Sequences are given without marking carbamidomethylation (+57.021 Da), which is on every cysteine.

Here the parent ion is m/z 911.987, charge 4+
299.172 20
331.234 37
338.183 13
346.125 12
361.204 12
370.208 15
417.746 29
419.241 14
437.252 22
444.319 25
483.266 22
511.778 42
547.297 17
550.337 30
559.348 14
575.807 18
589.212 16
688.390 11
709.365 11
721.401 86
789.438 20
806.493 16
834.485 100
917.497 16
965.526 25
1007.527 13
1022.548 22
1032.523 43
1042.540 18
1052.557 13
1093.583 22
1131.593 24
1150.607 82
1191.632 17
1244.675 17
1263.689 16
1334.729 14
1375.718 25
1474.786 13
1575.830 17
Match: HVTVIGGGLMGAGIAQVAAATGHTVMLVDQTEDILAK [firm]
Modifications: none
Chemical formula: C158H266N44O50S2
Monoisotopic mass: 3643.9066 Da
Bond coverage: 24 of 36
Species: Felis catus
Order taken from the database: H1-T3, Q16-V17, A18-H23, L35-K37
Matched peaks: 331.234 y3; 444.319 y4; 559.348 y5; 688.390 y6; 789.438 y7; 917.497 y8; 1032.523 y9; 1131.593 y10; 1244.675 y11; 1375.718 y12; 1474.786 y13; 1575.830 y14; 1042.540 y20++; 1191.632 y23++; 338.183 b3; 437.252 b4; 550.337 b5; 721.401 b8; 361.204 b8++; 834.485 b9; 417.746 b9++; 965.526 b10; 483.266 b10++; 1022.548 b11; 511.778 b11++; 1093.583 b12; 547.297 b12++; 1150.607 b13; 575.807 b13++; 1263.689 b14; 1334.729 b15; 419.241 b4-H2O; 806.493 a9; 299.172 int AQV; 346.125 int TED; 370.208 int GIAQ

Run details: In terms of species, the sample is from Felis catus. Recorded for this sample: material: brain tissue; health: healthy. Digestion enzyme: trypsin. Measured on Q Exactive HF (HCD).